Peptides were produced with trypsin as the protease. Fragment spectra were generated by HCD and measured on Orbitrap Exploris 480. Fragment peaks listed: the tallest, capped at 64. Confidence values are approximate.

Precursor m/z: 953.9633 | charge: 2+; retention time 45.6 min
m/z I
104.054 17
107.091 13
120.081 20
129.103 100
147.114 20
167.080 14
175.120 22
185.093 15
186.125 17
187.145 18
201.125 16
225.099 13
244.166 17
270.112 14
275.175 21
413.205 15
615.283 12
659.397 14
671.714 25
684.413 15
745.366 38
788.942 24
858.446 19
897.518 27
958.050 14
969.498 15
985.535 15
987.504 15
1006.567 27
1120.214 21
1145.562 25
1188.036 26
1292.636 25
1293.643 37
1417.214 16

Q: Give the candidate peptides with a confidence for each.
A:
  SPLDMAFSAELPEWTGR, probability 0.99

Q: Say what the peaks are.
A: 175.120 -> y1 +R, 745.366 -> y6, 858.446 -> y7 +L, 1145.562 -> y10 +SAE, 1292.636 -> y11 +F, 185.093 -> b2 +SP, 413.205 -> b4 +LD, 615.283 -> b6 +MA, 167.080 -> b2-18, 104.054 -> immonium M, 120.081 -> immonium F, 1293.643 -> y11 M+1

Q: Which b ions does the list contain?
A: b2, b4 and b6.